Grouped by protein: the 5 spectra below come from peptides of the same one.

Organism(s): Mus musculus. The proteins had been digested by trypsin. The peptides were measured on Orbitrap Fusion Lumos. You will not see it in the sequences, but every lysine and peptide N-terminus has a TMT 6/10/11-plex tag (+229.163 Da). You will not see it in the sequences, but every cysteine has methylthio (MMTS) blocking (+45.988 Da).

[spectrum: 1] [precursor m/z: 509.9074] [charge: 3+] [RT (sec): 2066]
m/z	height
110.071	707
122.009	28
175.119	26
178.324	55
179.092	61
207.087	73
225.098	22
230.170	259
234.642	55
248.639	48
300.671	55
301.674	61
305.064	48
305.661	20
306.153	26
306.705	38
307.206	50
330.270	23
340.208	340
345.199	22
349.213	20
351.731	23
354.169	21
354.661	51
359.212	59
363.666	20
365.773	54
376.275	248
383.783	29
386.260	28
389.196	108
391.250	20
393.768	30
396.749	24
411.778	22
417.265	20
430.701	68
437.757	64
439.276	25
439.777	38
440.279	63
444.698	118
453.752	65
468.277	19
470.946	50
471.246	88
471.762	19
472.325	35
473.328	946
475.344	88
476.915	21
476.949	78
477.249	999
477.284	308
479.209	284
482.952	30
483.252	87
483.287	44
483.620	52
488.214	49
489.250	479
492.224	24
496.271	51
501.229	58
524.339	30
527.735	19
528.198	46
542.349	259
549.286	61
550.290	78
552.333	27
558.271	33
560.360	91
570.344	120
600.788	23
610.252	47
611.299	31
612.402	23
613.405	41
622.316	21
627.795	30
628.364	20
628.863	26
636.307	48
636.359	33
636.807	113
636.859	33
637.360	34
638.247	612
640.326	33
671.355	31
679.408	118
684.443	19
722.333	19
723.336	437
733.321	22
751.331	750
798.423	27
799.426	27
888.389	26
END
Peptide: GSDCLHS(+79.97)PK
Probability: 99%
Peaks accounted for: 477.249 p-98^3+, 473.328 y2, 751.331 b5, 110.071 imm H, 638.247 b4, 489.250 b3, 723.336 a5, 340.208 y4-98^2+, 479.209 b7-98^2+, 230.170 tag ion, 542.349 y3-98, 376.275 y1, 444.698 b6^2+, 679.408 y4-98, 389.196 y4^2+, 305.064 int. HS(+79.97), 610.252 a4, 528.198 b7^2+, 640.326 y3, 888.389 b6, 396.749 y5-98^2+, 733.321 b5-18, 622.316 y3-18, 527.735 b8-98^2+

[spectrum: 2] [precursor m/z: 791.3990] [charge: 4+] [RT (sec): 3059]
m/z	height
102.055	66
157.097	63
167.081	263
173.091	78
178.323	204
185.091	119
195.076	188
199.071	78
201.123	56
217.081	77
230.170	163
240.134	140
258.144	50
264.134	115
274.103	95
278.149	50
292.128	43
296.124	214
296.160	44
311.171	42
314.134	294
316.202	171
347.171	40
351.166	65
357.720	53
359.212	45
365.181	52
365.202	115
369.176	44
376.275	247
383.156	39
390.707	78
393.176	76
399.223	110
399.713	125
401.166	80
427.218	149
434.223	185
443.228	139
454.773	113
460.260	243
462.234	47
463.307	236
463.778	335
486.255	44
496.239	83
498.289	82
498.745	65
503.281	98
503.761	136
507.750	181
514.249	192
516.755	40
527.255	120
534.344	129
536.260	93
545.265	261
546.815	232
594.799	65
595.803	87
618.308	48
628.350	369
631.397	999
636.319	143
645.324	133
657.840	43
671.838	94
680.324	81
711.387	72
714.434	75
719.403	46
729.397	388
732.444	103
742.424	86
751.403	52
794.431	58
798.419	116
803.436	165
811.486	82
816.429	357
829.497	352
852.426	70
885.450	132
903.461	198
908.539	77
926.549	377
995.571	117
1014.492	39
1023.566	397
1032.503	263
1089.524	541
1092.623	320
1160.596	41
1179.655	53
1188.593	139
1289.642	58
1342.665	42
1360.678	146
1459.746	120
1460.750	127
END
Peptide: ETPATSSEGVTAVPSEISPS(+79.97)PPTPASK
Probability: 99%
Peaks accounted for: 631.397 y4, 1089.524 b9, 729.397 b5, 926.549 y7, 628.350 b4, 816.429 b6, 829.497 y6, 463.778 y7^2+, 1092.623 y9-98, 314.134 int. PSE, 167.081 int. PS-18, 1032.503 b8, 376.275 y1, 460.260 b2, 463.307 y2, 546.815 y9-98^2+, 296.124 int. PSE-18, 903.461 b7, 514.249 int. PSEIS, 316.202 y4^2+, 803.436 y14-98^2+, 230.170 tag ion, 427.218 int. PSEI, 1360.678 b12, 240.134 int. GVT-18, 1188.593 b10, 885.450 b7-18, 534.344 y3, 1460.750 b13 M+1, 1459.746 b13, 185.091 int. PS, 995.571 y8-98, 798.419 b6-18, 454.773 y7-18^2+, 732.444 y5, 274.103 int. SEG, 595.803 y9^2+, 498.289 y8-98^2+, 811.486 y6-18, 199.071 int. SE-18, 173.091 int. AT, 217.081 int. SE, 908.539 y7-18, 714.434 y5-18, 711.387 b5-18, 852.426 y14^2+, 102.055 imm E, 157.097 int. GV, 1289.642 b11, 201.123 int. VT, 357.720 y5-18^2+, 1179.655 y10-98, 278.149 int. PPT-18, 258.144 int. GVT, 359.212 b1, 296.160 int. PPT, 1342.665 b12-18, 1160.596 a10, 1014.492 b8-18

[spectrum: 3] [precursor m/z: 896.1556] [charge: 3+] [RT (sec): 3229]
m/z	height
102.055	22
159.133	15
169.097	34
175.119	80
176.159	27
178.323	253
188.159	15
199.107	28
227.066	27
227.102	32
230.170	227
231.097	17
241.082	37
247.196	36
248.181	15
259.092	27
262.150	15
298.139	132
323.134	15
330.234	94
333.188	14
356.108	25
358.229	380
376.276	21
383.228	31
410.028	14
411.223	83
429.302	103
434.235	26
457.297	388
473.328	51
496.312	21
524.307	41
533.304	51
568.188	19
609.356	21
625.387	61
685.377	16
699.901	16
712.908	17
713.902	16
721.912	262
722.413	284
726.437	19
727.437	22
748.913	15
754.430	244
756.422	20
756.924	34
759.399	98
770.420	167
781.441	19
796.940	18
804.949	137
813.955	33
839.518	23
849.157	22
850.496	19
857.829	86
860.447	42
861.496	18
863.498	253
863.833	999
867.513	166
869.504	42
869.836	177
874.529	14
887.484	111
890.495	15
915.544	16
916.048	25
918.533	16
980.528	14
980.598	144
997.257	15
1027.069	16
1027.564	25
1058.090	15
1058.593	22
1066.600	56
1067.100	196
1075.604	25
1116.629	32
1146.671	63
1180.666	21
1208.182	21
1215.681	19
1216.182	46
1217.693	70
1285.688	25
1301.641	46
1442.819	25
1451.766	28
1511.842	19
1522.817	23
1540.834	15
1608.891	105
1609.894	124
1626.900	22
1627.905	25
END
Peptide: QVPAEILPS(+79.97)PQKTPEVTASR
Probability: 99%
Peaks accounted for: 457.297 b2, 358.229 b1, 722.413 y11^2+ M+1, 721.912 y11^2+, 863.498 p-98^3+, 754.430 b5, 230.170 tag ion, 867.513 b6, 980.598 b7, 804.949 y13-98^2+, 298.139 int. PAE, 1609.894 y13-98 M+1, 1608.891 y13-98, 429.302 a2, 759.399 y7, 330.234 a1, 411.223 int. PAEI, 175.119 y1, 1146.671 b9-98, 625.387 b4, 1066.600 y18-98^2+, 533.304 y5, 860.447 y8, 524.307 int. PAEIL, 756.924 y12-98^2+ M+1, 169.097 int. PA, 227.102 int. PE, 199.107 int. TP, 434.235 y4, 916.048 b13-98^2+ M+1, 1442.819 y11, 839.518 a6, 102.055 imm E, 609.356 y9^2+, 756.422 y12-98^2+, 1511.842 y12-98, 726.437 a5, 861.496 y14-98^2+, 712.908 y11-18^2+, 915.544 b13-98^2+, 262.150 y2, 333.188 y3

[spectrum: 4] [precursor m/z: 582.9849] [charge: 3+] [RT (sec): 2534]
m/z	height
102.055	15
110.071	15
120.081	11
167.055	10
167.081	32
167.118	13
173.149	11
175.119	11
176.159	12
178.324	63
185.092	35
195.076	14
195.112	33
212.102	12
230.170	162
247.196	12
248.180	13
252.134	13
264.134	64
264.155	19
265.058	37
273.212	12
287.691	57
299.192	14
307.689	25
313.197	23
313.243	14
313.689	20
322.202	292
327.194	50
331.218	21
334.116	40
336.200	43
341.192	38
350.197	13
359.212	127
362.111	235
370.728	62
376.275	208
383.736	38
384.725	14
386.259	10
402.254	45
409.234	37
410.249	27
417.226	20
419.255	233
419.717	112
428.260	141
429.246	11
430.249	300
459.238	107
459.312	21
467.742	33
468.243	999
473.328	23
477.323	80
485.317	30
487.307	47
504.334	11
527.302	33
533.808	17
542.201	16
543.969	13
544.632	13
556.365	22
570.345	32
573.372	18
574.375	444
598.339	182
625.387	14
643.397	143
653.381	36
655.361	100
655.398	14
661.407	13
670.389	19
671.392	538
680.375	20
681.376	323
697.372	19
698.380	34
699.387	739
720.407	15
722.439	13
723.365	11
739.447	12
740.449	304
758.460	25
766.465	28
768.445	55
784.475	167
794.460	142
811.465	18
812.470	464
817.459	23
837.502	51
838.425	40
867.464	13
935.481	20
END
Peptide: EAPATLPPS(+79.97)PTK
Probability: 99%
Peaks accounted for: 468.243 y6^2+, 699.387 b5, 671.392 a5, 812.470 b6, 574.375 y3, 681.376 b5-18, 740.449 y5-98, 430.249 b2, 322.202 y4-98^2+, 362.111 int. PPS(+79.97), 419.255 y6-98^2+, 376.275 y1, 598.339 b4, 784.475 a6, 230.170 tag ion, 643.397 y4-98, 794.460 b6-18, 359.212 b1, 419.717 y5^2+, 459.238 y6-18^2+, 477.323 y2, 370.728 y5-98^2+, 287.691 y3^2+, 837.502 y6-98, 402.254 a2, 838.425 y5, 265.058 int. PS(+79.97), 527.302 b3, 195.112 int. PP, 570.345 a4, 556.365 y3-18, 331.218 a1, 459.312 y2-18, 935.481 y6, 102.055 imm E, 167.118 int. PP-28, 723.365 y4-18

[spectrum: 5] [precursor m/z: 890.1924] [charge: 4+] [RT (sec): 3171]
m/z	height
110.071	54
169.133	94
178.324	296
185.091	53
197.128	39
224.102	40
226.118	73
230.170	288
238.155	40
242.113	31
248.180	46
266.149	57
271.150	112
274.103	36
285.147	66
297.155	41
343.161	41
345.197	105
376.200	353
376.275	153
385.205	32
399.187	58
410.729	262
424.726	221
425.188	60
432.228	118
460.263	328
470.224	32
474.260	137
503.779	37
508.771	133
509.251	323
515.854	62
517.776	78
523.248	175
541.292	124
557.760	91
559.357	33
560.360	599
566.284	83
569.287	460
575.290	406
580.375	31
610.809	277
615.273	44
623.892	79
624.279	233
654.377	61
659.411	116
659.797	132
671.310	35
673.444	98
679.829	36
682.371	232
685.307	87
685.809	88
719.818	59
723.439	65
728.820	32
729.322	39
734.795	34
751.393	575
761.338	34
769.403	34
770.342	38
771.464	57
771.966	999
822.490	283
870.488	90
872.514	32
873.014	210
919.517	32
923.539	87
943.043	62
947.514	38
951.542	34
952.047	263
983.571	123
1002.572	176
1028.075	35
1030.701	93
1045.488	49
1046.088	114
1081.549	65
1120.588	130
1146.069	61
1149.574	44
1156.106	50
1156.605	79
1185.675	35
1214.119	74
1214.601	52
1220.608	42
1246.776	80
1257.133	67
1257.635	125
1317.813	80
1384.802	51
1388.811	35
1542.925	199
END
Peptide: DSHIS(+79.97)PVSDACSTGTTTPQASEKLPSK
Probability: 99%
Peaks accounted for: 771.966 y10^2+, 560.360 y3, 751.393 b5-98, 569.287 b3, 575.290 b9-98^2+, 376.200 b5-98^2+, 230.170 tag ion, 822.490 y11^2+, 610.809 b10-98^2+, 952.047 y14^2+, 624.279 b9^2+, 682.371 b4, 424.726 b6-98^2+, 873.014 y12^2+, 1542.925 y10, 1002.572 y15^2+, 523.248 b7^2+, 376.275 y1, 474.260 b7-98^2+, 659.797 b10^2+, 1120.588 y17^2+, 1257.635 y20^2+ M+1, 541.292 a3, 432.228 b2, 659.411 y8^2+, 1046.088 y16^2+, 345.197 b1, 673.444 y4, 169.133 int. PV-28, 1030.701 y5, 557.760 b8-18^2+, 870.488 int. PQASEK, 685.809 b11-98^2+ M+1, 685.307 b11-98^2+, 923.539 y13^2+, 1246.776 y7, 1317.813 y8, 623.892 y7^2+, 1156.605 y18^2+ M+1, 517.776 b8-98^2+, 226.118 int. PQ, 1257.133 y20^2+, 285.147 b3^2+, 723.439 y9^2+, 515.854 y5^2+, 943.043 y14-18^2+, 654.377 a4, 425.188 b5^2+, 399.187 int. PVSD, 110.071 imm H, 185.091 int. PS, 1156.106 y18^2+, 1045.488 b7, 615.273 b9-18^2+, 1149.574 b9-98, 1220.608 b10-98, 297.155 int. PQA, 197.128 int. PV, 729.322 b12-98^2+ M+1, 947.514 b7-98, 274.103 int. SDA, 728.820 b12-98^2+, 470.224 int. PVSDA, 580.375 y6^2+

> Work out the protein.
Nascent polypeptide-associated complex subunit alpha, muscle-specific form (Naca, P70670).